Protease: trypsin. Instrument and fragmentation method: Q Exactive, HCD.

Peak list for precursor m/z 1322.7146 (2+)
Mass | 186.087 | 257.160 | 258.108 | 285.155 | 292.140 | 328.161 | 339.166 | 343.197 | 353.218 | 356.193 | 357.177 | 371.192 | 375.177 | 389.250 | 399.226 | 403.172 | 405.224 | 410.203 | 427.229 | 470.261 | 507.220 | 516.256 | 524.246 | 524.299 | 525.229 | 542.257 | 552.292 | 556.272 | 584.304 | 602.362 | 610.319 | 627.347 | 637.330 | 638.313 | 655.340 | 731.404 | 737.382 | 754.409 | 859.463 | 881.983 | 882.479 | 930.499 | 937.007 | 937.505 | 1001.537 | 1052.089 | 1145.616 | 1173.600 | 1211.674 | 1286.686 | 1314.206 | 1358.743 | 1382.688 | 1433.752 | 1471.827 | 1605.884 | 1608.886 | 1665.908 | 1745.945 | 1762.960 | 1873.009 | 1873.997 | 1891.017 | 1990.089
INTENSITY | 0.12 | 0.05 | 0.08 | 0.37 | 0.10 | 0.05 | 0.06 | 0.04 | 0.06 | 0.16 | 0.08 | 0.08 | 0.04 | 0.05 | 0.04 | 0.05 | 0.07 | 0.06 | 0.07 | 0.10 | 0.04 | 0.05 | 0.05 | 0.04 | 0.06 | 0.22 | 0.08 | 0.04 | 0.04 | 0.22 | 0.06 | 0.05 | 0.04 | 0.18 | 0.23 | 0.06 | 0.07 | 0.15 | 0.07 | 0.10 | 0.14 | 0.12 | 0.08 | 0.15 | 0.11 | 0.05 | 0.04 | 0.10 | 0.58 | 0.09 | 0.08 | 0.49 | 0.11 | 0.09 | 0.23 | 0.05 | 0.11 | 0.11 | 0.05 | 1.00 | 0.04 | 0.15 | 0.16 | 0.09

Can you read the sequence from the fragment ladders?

The precursor ion (m/z 1322.7146, charge 2+) has a neutral mass of 2643.415 Da.

From the C-terminus, the y series, with water plus one proton (19.018) as its origin:
y ion 389.250: +370.232 = a stretch of undetermined residues
y ion 602.362: +213.112 = maybe G + R, or N + V; order not shown
y ion 731.404: +129.042 = E
y ion 859.463: +128.059 = Q
y ion 930.499: +71.036 = A
y ion 1001.537: +71.038 = A
y ion 1211.674: +210.137 = maybe L/I + P; order not shown
y ion 1358.743: +147.069 = F
y ion 1471.827: +113.084 = L/I
y ion 1608.886: +137.059 = H
y ion 1665.908: +57.022 = G
y ion 1762.960: +97.052 = P
y ion 1891.017: +128.057 = Q
y ion 1990.089: +99.072 = V
Step from the last y ion to MH+: 654.33 = a stretch of undetermined residues

Here is the b series, read from the N-terminus and starting from a proton (1.007):
b2 186.087: +185.080 = maybe A + N, or G + Q; order not shown
b3 285.155: +99.068 = V
b4 356.193: +71.038 = A
b5 427.229: +71.036 = A
b6 542.257: +115.028 = D
b7 655.340: +113.083 = L/I
b8 754.409: +99.069 = V
b ion 1173.600: +419.191 = a stretch of undetermined residues
b ion 1286.686: +113.086 = L/I
b ion 1433.752: +147.066 = F

So far the sequence reads [gap 185.080]VAADLVQPGHLF[gap 210.137]AAQE[gap 213.112][gap 370.232], with masses in place of the unread parts. Any L could be I.

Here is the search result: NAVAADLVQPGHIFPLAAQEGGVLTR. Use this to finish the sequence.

185.080: NA, 185.080 by calculation
210.137: PL, 210.137 by calculation
213.112: GGV, 213.111 by calculation
370.232: LTR, 370.233 by calculation
The whole peptide comes to 2643.413 Da, against 2643.415 measured.

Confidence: 0.99
Peak identities: 186.087 (b2) | 257.160 (a3) | 258.108 (internal-QE) | 285.155 (b3) | 292.140 (internal-PGH) | 339.166 (b4-NH3) | 353.218 (internal-PLAA) | 356.193 (b4) | 357.177 (internal-VAAD) | 371.192 (internal-AADL) | 389.250 (y3) | 399.226 (internal-ADLV) | 405.224 (internal-PGHI) | 410.203 (b5-NH3) | 427.229 (b5) | 524.246 (b6-H2O) | 525.229 (b6-NH3) | 542.257 (b6) | 552.292 (internal-PGHIF) | 602.362 (y6) | 610.319 (internal-PLAAQE) | 627.347 (a7) | 637.330 (b7-H2O) | 638.313 (b7-NH3) | 655.340 (b7) | 731.404 (y7) | 737.382 (b8-NH3) | 754.409 (b8) | 859.463 (y8) | 881.983 (y17²⁺) | 882.479 (y17²⁺ isotope) | 930.499 (y9) | 937.007 (y18-H2O²⁺) | 937.505 (y18-NH3²⁺) | 1001.537 (y10) | 1052.089 (y20²⁺) | 1173.600 (b12) | 1211.674 (y12) | 1286.686 (b13) | 1314.206 (prec-NH3²⁺) | 1358.743 (y13) | 1433.752 (b14) | 1471.827 (y14) | 1608.886 (y15) | 1665.908 (y16) | 1745.945 (y17-NH3) | 1762.960 (y17) | 1873.009 (y18-H2O) | 1873.997 (y18-NH3) | 1891.017 (y18) | 1990.089 (y19)